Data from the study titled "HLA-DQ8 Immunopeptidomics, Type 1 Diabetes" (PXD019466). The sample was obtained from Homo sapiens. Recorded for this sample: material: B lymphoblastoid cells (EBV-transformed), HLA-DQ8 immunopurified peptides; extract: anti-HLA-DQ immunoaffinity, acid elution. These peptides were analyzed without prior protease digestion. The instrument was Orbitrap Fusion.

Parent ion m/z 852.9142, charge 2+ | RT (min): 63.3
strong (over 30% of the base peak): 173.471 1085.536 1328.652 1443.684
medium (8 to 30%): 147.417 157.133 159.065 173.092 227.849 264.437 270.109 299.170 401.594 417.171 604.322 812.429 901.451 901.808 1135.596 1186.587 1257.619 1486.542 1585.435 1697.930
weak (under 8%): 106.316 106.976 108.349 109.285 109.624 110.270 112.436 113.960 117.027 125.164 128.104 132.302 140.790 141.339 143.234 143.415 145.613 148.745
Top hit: ALNEDLRSWTAADTAA
Assignment confidence: strong
Modified residues: none
Formula: C72H113N21O27
Monoisotopic mass: 1703.8115 Da
Cleavages seen: 7 of 15
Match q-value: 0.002
Fragment annotation: 299.170: b3, 812.429: b7, 1085.536: b9, 1186.587: b10, 1257.619: b11, 1328.652: b12, 1443.684: b13, 157.133: a2